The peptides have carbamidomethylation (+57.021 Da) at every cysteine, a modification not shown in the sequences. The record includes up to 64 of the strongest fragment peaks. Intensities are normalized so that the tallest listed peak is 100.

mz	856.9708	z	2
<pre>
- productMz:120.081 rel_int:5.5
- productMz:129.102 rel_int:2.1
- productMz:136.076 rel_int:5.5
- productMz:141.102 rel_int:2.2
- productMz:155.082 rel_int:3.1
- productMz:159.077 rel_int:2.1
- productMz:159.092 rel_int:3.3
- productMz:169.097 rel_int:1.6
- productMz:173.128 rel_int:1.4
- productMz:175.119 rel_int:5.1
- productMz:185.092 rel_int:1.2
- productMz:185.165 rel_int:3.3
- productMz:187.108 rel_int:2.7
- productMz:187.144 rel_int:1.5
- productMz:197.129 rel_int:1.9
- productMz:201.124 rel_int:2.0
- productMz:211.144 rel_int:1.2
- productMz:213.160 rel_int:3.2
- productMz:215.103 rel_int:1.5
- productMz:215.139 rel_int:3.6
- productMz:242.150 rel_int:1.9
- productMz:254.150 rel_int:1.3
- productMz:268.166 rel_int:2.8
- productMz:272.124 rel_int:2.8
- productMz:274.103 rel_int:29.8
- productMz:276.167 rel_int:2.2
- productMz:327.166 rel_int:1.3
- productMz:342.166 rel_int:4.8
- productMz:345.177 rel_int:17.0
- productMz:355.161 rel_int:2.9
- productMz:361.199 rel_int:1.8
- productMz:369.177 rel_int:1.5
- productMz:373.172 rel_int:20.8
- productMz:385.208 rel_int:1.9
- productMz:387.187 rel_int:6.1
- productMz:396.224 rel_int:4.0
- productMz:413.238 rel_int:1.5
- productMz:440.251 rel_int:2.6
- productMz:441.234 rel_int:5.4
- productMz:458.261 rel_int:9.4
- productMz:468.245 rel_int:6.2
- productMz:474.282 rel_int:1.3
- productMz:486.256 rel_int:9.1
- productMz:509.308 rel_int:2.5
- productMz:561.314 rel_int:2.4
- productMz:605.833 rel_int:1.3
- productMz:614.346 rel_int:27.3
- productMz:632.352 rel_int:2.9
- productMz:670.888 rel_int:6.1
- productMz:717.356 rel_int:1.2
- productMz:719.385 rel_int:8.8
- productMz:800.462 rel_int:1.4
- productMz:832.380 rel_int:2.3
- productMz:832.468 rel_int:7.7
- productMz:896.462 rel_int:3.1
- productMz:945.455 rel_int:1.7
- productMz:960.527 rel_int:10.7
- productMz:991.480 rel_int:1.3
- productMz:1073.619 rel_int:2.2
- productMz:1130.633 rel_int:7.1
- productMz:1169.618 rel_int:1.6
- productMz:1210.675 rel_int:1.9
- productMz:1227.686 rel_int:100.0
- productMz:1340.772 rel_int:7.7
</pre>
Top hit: TGDVLPGLQLSASLWR, 99%
Elemental formula: C77H125N21O23
Monoisotopic mass: 1711.9257 Da
Precursor mass error: +0.8 ppm
Intensity explained: 83%
Cleavages seen: 14 of 15
Order not shown by the fragments: T1-G2
Peak labels:
<pre>
- productMz:120.081 rel_int:5.5 annotation:unassigned
- productMz:129.102 rel_int:2.1 annotation:unassigned
- productMz:136.076 rel_int:5.5 annotation:unassigned
- productMz:141.102 rel_int:2.2 annotation:unassigned
- productMz:155.082 rel_int:3.1 annotation:internal-PG
- productMz:159.077 rel_int:2.1 annotation:b(2)
- productMz:159.092 rel_int:3.3 annotation:imm. W
- productMz:169.097 rel_int:1.6 annotation:unassigned
- productMz:173.128 rel_int:1.4 annotation:internal-LS-CO
- productMz:175.119 rel_int:5.1 annotation:y(1)
- productMz:185.092 rel_int:1.2 annotation:unassigned
- productMz:185.165 rel_int:3.3 annotation:internal-VL-CO
- productMz:187.108 rel_int:2.7 annotation:internal-DV-CO
- productMz:187.144 rel_int:1.5 annotation:unassigned
- productMz:197.129 rel_int:1.9 annotation:unassigned
- productMz:201.124 rel_int:2.0 annotation:internal-LS
- productMz:211.144 rel_int:1.2 annotation:internal-LP
- productMz:213.160 rel_int:3.2 annotation:internal-VL
- productMz:215.103 rel_int:1.5 annotation:internal-DV
- productMz:215.139 rel_int:3.6 annotation:unassigned
- productMz:242.150 rel_int:1.9 annotation:internal-LQ
- productMz:254.150 rel_int:1.3 annotation:unassigned
- productMz:268.166 rel_int:2.8 annotation:internal-LPG
- productMz:272.124 rel_int:2.8 annotation:internal-GDV
- productMz:274.103 rel_int:29.8 annotation:b(3)
- productMz:276.167 rel_int:2.2 annotation:unassigned
- productMz:327.166 rel_int:1.3 annotation:unassigned
- productMz:342.166 rel_int:4.8 annotation:unassigned
- productMz:345.177 rel_int:17.0 annotation:a(4)
- productMz:355.161 rel_int:2.9 annotation:b(4)-H2O
- productMz:361.199 rel_int:1.8 annotation:y(2)
- productMz:369.177 rel_int:1.5 annotation:unassigned
- productMz:373.172 rel_int:20.8 annotation:b(4)
- productMz:385.208 rel_int:1.9 annotation:internal-GDVL
- productMz:387.187 rel_int:6.1 annotation:unassigned
- productMz:396.224 rel_int:4.0 annotation:internal-PGLQ
- productMz:413.238 rel_int:1.5 annotation:unassigned
- productMz:440.251 rel_int:2.6 annotation:unassigned
- productMz:441.234 rel_int:5.4 annotation:unassigned
- productMz:458.261 rel_int:9.4 annotation:a(5)
- productMz:468.245 rel_int:6.2 annotation:b(5)-H2O
- productMz:474.282 rel_int:1.3 annotation:y(3)
- productMz:486.256 rel_int:9.1 annotation:b(5)
- productMz:509.308 rel_int:2.5 annotation:internal-PGLQL
- productMz:561.314 rel_int:2.4 annotation:y(4)
- productMz:605.833 rel_int:1.3 annotation:y(11)-NH3++
- productMz:614.346 rel_int:27.3 annotation:y(11)++
- productMz:632.352 rel_int:2.9 annotation:y(5)
- productMz:670.888 rel_int:6.1 annotation:y(12)++
- productMz:717.356 rel_int:1.2 annotation:unassigned
- productMz:719.385 rel_int:8.8 annotation:y(6)
- productMz:800.462 rel_int:1.4 annotation:unassigned
- productMz:832.380 rel_int:2.3 annotation:unassigned
- productMz:832.468 rel_int:7.7 annotation:y(7)
- productMz:896.462 rel_int:3.1 annotation:unassigned
- productMz:945.455 rel_int:1.7 annotation:unassigned
- productMz:960.527 rel_int:10.7 annotation:y(8)
- productMz:991.480 rel_int:1.3 annotation:unassigned
- productMz:1073.619 rel_int:2.2 annotation:y(9)
- productMz:1130.633 rel_int:7.1 annotation:y(10)
- productMz:1169.618 rel_int:1.6 annotation:unassigned
- productMz:1210.675 rel_int:1.9 annotation:unassigned
- productMz:1227.686 rel_int:100.0 annotation:y(11)
- productMz:1340.772 rel_int:7.7 annotation:y(12)
</pre>

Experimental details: Organism of origin: Cupriavidus necator H16. The protease here was trypsin. Fragmentation by HCD; spectra measured on Q Exactive HF.